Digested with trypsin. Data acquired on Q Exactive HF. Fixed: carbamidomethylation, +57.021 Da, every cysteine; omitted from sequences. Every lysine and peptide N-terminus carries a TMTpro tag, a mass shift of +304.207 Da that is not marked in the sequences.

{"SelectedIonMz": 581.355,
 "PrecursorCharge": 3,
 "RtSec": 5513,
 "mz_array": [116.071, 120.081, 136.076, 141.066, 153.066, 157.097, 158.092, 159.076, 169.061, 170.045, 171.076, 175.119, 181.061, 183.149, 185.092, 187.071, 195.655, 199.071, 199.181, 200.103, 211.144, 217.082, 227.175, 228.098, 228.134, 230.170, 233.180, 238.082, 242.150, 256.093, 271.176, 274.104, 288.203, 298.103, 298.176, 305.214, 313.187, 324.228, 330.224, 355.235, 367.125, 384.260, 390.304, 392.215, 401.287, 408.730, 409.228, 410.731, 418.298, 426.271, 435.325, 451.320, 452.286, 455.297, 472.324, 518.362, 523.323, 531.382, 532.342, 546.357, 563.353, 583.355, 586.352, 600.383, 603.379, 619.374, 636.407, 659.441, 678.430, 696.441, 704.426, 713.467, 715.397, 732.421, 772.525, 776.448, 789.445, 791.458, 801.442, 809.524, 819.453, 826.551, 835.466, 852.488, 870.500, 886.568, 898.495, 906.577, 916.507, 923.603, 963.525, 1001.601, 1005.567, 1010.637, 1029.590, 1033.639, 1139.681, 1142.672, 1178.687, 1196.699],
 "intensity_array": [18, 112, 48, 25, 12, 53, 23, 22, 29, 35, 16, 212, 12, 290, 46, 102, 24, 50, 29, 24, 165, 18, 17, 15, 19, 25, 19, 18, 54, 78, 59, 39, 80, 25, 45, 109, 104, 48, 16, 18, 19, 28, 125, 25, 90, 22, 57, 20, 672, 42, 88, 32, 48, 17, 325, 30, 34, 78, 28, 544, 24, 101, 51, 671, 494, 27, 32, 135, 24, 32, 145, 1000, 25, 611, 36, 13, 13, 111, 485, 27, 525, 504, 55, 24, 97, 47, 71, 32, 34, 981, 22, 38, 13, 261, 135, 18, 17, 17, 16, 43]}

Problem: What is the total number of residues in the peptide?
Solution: A total of 13 residues.

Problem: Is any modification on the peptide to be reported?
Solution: The answer is no.

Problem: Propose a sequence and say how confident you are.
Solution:
- LQGESPLLQALIR, probability 99%

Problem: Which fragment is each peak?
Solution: 175.119 = y1+ | 288.203 = y2+ | 401.287 = y3+ | 472.324 = y4+ | 600.383 = y5+ | 713.467 = y6+ | 826.551 = y7+ | 923.603 = y8+ | 1010.637 = y9+ | 1139.681 = y10+ | 1196.699 = y11+ | 418.298 = b1+ | 546.357 = b2+ | 603.379 = b3+ | 732.421 = b4+ | 819.453 = b5+ | 916.507 = b6+ | 1029.590 = b7+ | 1142.672 = b8+ | 158.092 = y1-NH3+ | 271.176 = y2-NH3+ | 384.260 = y3-NH3+ | 455.297 = y4-NH3+ | 583.355 = y5-NH3+ | 696.441 = y6-NH3+ | 809.524 = y7-NH3+ | 906.577 = y8-NH3+ | 1178.687 = y11-H2O+ | 586.352 = b3-NH3+ | 715.397 = b4-NH3+ | 801.442 = b5-H2O+ | 898.495 = b6-H2O+ | 390.304 = a1+ | 518.362 = a2+ | 704.426 = a4+ | 791.458 = a5+ | 1001.601 = a7+ | 157.097 = int SP-CO | 159.076 = int GE-CO | 169.061 = int GE-H2O | 183.149 = int PL-CO | 185.092 = int SP | 187.071 = int GE | 199.071 = int ES-H2O | 199.181 = int LL-CO | 200.103 = int QA | 211.144 = int PL | 217.082 = int ES | 227.175 = int LL | 242.150 = int LQ | 256.093 = int GES-H2O | 274.104 = int GES | 298.176 = int SPL | 313.187 = int LQA | 324.228 = int PLL | 355.235 = int LLQ | 426.271 = int LLQA | 452.286 = int PLLQ | 523.323 = int PLLQA | 636.407 = int PLLQAL | 305.214 = cleaved tag

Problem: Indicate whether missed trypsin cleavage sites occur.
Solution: None present.

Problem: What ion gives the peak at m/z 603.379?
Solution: m/z 603.379 is identified as b3+, representing the first 3 residues (LQG), charge 1+.